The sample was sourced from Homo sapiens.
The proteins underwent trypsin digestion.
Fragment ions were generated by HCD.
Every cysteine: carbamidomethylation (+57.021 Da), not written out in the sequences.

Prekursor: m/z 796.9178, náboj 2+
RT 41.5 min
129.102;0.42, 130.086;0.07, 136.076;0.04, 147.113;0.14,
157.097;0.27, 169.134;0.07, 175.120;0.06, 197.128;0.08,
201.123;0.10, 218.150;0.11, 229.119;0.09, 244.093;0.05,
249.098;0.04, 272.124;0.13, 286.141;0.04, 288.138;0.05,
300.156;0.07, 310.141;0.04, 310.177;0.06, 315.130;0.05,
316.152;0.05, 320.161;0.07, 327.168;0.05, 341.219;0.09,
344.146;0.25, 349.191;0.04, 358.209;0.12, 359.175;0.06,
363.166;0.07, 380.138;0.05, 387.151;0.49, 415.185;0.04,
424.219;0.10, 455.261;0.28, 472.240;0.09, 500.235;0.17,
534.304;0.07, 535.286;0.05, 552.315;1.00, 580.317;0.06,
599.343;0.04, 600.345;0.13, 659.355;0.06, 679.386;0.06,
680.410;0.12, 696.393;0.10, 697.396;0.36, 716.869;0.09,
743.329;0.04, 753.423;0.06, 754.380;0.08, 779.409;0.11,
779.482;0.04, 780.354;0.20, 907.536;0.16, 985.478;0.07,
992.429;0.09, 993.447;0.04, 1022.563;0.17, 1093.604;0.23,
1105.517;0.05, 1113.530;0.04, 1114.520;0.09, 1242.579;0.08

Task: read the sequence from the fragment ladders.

A precursor at m/z 796.9178 with charge 2+ means a neutral mass of 1591.821 Da.

y series | from C-terminus | start H2O + H+ (19.018):
y1 147.113: +128.095 = K
y3 358.209: +211.096 = tentatively N + P, order unknown
y4 455.261: +97.052 = P
y5 552.315: +97.054 = P
y6 680.410: +128.095 = K
y7 779.482: +99.072 = V
y? 907.536: +128.054 = tentatively Q, or A + G, order unknown
y? 1022.563: +115.027 = D
y? 1093.604: +71.041 = A
Spacing between the final y ion and MH+: 499.22 = a gap, left open

The b ladder begins at 1.007 (a proton) and is read from the N-terminus:
b? 157.097: +156.090 = tentatively R, or G + V, order unknown
b? 272.124: +115.027 = D
b? 387.151: +115.027 = D
b? 500.235: +113.084 = L/I
b? 743.329: +243.094 = tentatively D + Q, or E + N, or G + W, order unknown

The complement of y 907.536 lies 57.03 from b 743.329: G
The complement of y 779.482 lies 71.02 from b 743.329: A

These steps get as far as [156.090]DDLADGAVKPP[211.096]K, leaving the gaps open. L = Leu or Ile.

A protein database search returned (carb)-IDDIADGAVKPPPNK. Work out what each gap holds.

156.090 = (carb)-I (calculated 156.090)
211.096 = PN (calculated 211.096)
The whole peptide comes to 1591.821 Da, against 1591.821 measured.

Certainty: 99%
Peak assignments: 129.102 is a1, 130.086 is y1-NH3, 147.113 is y1, 157.097 is b1, 201.123 is int DI-CO, 229.119 is int DI, 244.093 is int ADG, 272.124 is b2, 300.156 is int DIA, 315.130 is int ADGA, 344.146 is int DDI, 358.209 is y3, 387.151 is b3, 415.185 is int DDIA, 455.261 is y4, 472.240 is a4, 500.235 is b4, 535.286 is y5-NH3, 552.315 is y5, 680.410 is y6, 743.329 is b7, 779.482 is y7, 907.536 is y9, 1022.563 is y10, 1093.604 is y11